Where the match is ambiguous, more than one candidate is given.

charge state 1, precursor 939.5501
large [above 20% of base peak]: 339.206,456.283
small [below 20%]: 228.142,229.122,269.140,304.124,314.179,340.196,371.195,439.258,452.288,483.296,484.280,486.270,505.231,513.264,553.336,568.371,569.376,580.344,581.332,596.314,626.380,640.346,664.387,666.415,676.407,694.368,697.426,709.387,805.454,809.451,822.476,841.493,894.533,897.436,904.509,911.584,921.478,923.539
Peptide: LEAGLPLQV
Reliability: very strong
Calculated monoisotopic mass: 938.5437 Da
Mass error: -0.9 ppm
Backbone bonds with an ion: 5 of 8
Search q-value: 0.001
From protein: Chromogranin-A (CHGA, P10645)
Residues: 403-411
Protein's organism: Homo sapiens
Measured neutral mass: 938.543 Da
Order taken from the database: L1-E2, A3-G4, L7-Q8
Fragment annotation: [(456.283, "y4"), (339.206, "internal-PLQ"), (581.332, "b6"), (484.280, "b5"), (822.476, "b8"), (697.426, "y7"), (371.195, "b4"), (439.258, "y4-NH3"), (553.336, "a6"), (569.376, "y5"), (452.288, "internal-LPLQ"), (676.407, "b7-H2O"), (805.454, "b8-NH3"), (809.451, "y8-NH3")]

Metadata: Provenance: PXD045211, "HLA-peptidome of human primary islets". Sample origin: Homo sapiens. Conditions of this sample: material: pancreatic islets; clinical group: non-diabetic donor; treatment: none (untreated); extract: HLA class I-bound peptides (W6/32 immunoprecipitation). No enzymatic digestion preceded the measurement of these peptides. The experiment used timsTOF SCP as its mass spectrometer.